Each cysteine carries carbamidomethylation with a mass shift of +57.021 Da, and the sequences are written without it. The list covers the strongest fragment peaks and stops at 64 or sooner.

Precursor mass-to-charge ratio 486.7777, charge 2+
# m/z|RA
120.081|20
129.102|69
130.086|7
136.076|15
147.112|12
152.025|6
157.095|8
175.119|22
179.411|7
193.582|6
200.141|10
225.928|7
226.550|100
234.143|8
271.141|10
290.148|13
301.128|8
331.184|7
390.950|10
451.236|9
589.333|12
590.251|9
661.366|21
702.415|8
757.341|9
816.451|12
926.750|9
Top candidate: GVNLGQGISK
Posterior probability: 99%
PTMs: none
Chemical formula: C41H73N13O14
Calculated mass: 971.5400 Da
Error: +0.9 ppm
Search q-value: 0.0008
From protein: Uncharacterized protein (FOMPIDRAFT_1051909, S8DZN0)
Neutral mass: 971.541 Da
Order not shown by the fragments: G1-V2, G5-I8
Assigned peaks: 129.102 a(2); 130.086 y(1)-NH3; 147.112 y(1); 157.095 b(2); 234.143 y(2); 271.141 b(3); 589.333 y(6); 702.415 y(7); 816.451 y(8)

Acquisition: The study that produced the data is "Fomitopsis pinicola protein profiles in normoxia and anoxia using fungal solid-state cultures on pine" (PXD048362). The sample is from Fomitopsis pinicola. Proteolytic enzyme: trypsin. Run on Orbitrap Exploris 480.